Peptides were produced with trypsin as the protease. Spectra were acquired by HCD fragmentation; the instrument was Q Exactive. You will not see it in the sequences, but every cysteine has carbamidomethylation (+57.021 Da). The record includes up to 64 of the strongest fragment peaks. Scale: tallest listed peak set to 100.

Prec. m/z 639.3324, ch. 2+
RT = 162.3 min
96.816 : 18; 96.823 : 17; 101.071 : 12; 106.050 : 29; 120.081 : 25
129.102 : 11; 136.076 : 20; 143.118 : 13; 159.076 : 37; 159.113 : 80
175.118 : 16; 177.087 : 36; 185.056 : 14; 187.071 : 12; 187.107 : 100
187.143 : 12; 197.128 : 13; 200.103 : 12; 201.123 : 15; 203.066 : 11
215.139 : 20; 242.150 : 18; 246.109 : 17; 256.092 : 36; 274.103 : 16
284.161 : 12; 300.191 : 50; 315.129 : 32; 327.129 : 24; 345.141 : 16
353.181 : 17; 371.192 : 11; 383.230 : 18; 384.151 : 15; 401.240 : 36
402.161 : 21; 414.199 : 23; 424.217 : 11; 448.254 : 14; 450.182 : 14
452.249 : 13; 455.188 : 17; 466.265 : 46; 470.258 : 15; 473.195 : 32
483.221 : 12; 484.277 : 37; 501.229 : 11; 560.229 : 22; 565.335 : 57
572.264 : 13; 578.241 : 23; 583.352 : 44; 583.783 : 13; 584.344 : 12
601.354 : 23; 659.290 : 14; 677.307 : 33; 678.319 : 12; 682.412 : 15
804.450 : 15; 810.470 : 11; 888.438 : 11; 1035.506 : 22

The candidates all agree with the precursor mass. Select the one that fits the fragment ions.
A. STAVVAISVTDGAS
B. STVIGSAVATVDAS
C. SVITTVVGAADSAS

C
b and y ions matched: 3 for A, 3 for B and 9 for C.

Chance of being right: 99%
Fragment annotation: y1 at 106.050; y2-H2O at 159.076; a2 at 159.113; y2 at 177.087; internal DS-H2O at 185.056; internal AD at 187.071; b2 at 187.107; internal IT-CO at 187.143; internal IT-H2O at 197.128; internal GAA at 200.103; internal TV at 201.123; internal DS at 203.066; internal IT at 215.139; y3-H2O at 246.109; internal ADS-H2O at 256.092; internal ADS at 274.103; b3 at 300.191; internal GAAD at 315.129; internal AADS at 345.141; b4-H2O at 383.230; b4 at 401.240; y5 at 450.182; b5-H2O at 484.277; y7-H2O at 560.229; y7 at 578.241; b6 at 601.354; y8 at 677.307; b7-H2O at 682.412; b9-H2O at 810.470